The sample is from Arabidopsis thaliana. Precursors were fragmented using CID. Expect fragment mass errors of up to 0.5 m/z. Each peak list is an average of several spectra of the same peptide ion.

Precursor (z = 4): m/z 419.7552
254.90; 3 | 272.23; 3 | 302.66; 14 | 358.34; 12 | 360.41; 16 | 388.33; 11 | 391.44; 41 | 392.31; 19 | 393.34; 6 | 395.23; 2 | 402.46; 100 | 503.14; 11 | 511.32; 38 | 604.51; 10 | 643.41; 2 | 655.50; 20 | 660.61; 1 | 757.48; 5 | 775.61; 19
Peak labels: {"b5++": 388.33, "b7++": 511.32, "b3": 604.51, "y3": 655.50, "b5-H2O": 757.48, "b5": 775.61}
Sequence: (itraq8)-SIVGNVFGFK(itraq8) [90%]
Elemental formula: C65[13C]14H126N18[15N]2O19 | Cleavages seen: 3 of 9 | Stretches of unproven order: S1-V3, G4-N5, V6-F7, G8-K10